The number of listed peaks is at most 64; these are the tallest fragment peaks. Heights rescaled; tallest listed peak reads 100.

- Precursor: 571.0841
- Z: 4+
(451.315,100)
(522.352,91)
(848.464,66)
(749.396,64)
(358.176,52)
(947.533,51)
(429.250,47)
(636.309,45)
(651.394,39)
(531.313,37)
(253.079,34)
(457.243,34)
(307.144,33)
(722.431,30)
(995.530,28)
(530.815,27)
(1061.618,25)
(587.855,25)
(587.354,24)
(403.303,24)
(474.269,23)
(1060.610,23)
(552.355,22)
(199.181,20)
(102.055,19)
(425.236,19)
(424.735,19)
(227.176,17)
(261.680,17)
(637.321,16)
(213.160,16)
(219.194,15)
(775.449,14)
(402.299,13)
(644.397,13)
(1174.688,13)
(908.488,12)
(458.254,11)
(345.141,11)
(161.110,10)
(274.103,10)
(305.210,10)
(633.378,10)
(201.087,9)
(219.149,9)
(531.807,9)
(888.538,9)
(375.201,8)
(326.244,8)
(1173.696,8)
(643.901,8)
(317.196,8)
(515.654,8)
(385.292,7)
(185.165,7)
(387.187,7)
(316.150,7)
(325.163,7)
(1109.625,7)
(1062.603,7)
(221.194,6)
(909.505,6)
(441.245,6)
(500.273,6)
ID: [+304.2054]-ESDLVVLLISDAAQ[+0.9840]AK[+304.2054] (prob. 99%)
Molecular formula: C87[13C]14H173N23[15N]2O33 | Explained intensity: 54% | Neutral mass: 2280.307 Da
Matched peaks:
451.315 → y1
522.352 → y2
261.680 → y2^2
651.394 → y3
722.431 → y4
908.488 → y6
995.530 → y7
636.309 → b3
749.396 → b4
848.464 → b5
947.533 → b6
1060.610 → b7
1173.696 → b8
185.165 → internal LV-CO
199.181 → internal LL-CO
201.087 → internal AQ[+0.9840]
213.160 → internal LV
227.176 → internal LL
274.103 → internal SDA
316.150 → internal SDL
326.244 → internal VLL
345.141 → internal SDAA
387.187 → internal ISDA
102.055 → E immonium
305.210 → cleaved tag
1061.618 → b7 iso1

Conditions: The sample was sourced from Phaeodactylum tricornutum. Experimental condition: material: cells. The enzyme used for digestion was trypsin. Which instrument? LTQ Orbitrap Velos.